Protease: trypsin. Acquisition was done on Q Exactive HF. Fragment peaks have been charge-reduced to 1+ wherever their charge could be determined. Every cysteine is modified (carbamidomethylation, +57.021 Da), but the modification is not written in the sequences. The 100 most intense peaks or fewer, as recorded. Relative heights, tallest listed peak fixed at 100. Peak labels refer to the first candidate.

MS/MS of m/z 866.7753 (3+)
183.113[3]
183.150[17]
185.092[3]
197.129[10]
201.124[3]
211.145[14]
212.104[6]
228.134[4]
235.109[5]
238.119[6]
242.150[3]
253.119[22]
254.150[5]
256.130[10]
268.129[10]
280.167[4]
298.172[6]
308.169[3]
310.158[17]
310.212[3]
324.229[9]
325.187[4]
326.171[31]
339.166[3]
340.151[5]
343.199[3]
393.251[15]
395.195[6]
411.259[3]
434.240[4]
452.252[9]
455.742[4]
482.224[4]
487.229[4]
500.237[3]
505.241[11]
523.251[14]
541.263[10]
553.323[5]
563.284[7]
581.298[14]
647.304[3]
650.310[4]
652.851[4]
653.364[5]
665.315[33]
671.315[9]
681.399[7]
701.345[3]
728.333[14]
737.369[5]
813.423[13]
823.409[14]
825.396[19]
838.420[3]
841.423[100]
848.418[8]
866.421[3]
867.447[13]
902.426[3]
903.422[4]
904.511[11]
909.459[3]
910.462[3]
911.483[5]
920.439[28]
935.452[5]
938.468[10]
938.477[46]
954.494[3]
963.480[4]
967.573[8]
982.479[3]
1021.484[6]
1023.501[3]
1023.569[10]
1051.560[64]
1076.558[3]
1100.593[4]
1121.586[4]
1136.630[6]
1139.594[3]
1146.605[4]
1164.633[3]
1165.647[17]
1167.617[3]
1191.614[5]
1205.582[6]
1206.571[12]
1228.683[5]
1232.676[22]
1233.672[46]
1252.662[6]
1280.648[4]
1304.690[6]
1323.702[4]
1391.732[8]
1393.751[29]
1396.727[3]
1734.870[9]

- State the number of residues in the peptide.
  26 residues long.

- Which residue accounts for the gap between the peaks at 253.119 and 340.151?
  Observed difference: 87.032. Matching residue: serine (S). Residue mass: 87.032.

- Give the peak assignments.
  253.119: y2+, 340.151: y3+, 665.315: y6+, 920.439: y9+, 1021.484: y10+, 308.169: b3+, 671.315: b6+, 728.333: b7+, 841.423: b8+, 938.477: b9+, 1051.560: b10+, 1164.633: b11+, 1393.751: b14+, 235.109: y2-H2O+, 647.304: y6-H2O+, 902.426: y9-H2O+, 823.409: b8-H2O+, 1233.672: b12-H2O+, 1304.690: b13-H2O+, 652.851: b13-H2O++, 813.423: a8+, 1023.569: a10+, 183.113: LS-H2O internal, 183.150: LP-CO internal, 185.092: PS internal, 197.129: PV internal, 201.124: LS internal, 211.145: LP internal, 238.119: APS-H2O internal, 256.130: APS internal, 324.229: LPI internal, 326.171: PVE internal, 343.199: LSAA internal, 411.259: PILS internal, 452.252: PGTPV internal, 500.237: PVESS internal, 541.263: PSTPGT internal, 581.298: PGTPVE internal

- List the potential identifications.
  LGHSEFGLPILSAAPSTPGTPVESSF
ID confidence: almost certain, 99%

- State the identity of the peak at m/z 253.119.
  It is y2+ at m/z 253.119: the last 2 residues (SF), charge 1+.